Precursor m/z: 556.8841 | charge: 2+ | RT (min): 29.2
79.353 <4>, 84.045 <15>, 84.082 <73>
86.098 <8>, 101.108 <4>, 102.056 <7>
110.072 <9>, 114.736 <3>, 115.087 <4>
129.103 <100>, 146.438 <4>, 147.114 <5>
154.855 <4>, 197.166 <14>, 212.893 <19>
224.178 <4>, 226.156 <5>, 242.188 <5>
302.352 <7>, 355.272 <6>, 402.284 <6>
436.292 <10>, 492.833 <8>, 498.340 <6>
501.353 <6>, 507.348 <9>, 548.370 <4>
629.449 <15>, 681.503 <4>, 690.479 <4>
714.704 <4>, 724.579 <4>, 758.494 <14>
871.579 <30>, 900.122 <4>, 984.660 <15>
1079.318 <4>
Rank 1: KLLEKVRKV - confident, 99%
Mods: none; Elemental formula: C51H97N15O12; Error: +8.6 ppm; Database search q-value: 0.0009; Order taken from the database: R7-K8
Fragment matches: 402.28: y3, 501.35: y4, 629.45: y5, 758.49: y6, 871.58: y7, 436.29: y7++, 984.66: y8, 492.83: y8++, 242.19: b2, 355.27: b3, 498.34: b8++, 224.18: b2-H2O, 101.11: a1, 548.37: prec-NH3++, 84.05: E-H2O immonium, 84.08: K-NH3 immonium, 86.10: L/I immonium, 102.06: E immonium

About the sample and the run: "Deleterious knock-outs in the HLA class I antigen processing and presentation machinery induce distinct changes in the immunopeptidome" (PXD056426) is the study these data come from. Species of origin: Homo sapiens. HLA-I complexes immunoprecipitated with cross-linked W6/32 antibody from 10^8 cells, C18 desalting, iRT spike-in; Easy-nLC 1200 with 450 mm C18 column, 120 min gradient, Q Exactive HF-X, DDA Top20 and DIA. The sample: strain: HAP1; material: cultured cells; extract: HLA class I immunopeptides (W6/32 immunoprecipitation). Proteolytic digestion was not part of the sample preparation. Fragmentation by HCD.